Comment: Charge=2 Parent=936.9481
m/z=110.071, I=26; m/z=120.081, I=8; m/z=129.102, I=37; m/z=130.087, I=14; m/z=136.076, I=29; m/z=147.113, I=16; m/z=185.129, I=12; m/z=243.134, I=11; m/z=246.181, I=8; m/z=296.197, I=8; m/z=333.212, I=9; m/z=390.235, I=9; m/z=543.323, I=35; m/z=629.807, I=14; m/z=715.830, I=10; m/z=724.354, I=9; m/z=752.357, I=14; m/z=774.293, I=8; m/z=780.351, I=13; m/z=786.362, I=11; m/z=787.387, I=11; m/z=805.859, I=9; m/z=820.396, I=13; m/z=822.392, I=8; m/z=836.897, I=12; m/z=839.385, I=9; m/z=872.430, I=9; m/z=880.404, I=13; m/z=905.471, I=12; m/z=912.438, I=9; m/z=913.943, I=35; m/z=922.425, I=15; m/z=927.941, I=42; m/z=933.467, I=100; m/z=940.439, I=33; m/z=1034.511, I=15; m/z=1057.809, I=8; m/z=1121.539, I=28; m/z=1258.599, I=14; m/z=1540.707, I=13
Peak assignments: y1 +K = 147.113, y2 +V = 246.181, y3 +S = 333.212, y4 +G = 390.235, y9 = 933.467, y10 +T = 1034.511, y11 +S = 1121.539, y12 +H = 1258.599, y12 2+ = 629.807, y14 2+ +GD = 715.830, y15 2+ +E = 780.351, y16 2+ +L = 836.897, y17 2+ +S = 880.404, b7 = 752.357, b8 +S = 839.385, b9 +T = 940.439, b15 = 1540.707, y1-H2O = 129.102, y1-NH3 = 130.087, b3-H2O = 296.197, b9-H2O = 922.425, a9 = 912.438, precursor-H2O 2+ = 927.941, LE internal = 243.134, immonium H = 110.071, immonium Y = 136.076
Possible peptides:
1. LSLEGDHSTPPS(fo)AYGSVK, probability 80%
Measured neutral mass: 1871.882 Da

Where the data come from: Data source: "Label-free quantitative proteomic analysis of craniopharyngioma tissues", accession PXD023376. The sample was obtained from Homo sapiens. Conditions of this sample: material: tumor tissue; clinical group: adamantinomatous craniopharyngioma. Peptides were generated by digestion with trypsin. Spectra were acquired by HCD fragmentation; the instrument was Q Exactive Plus.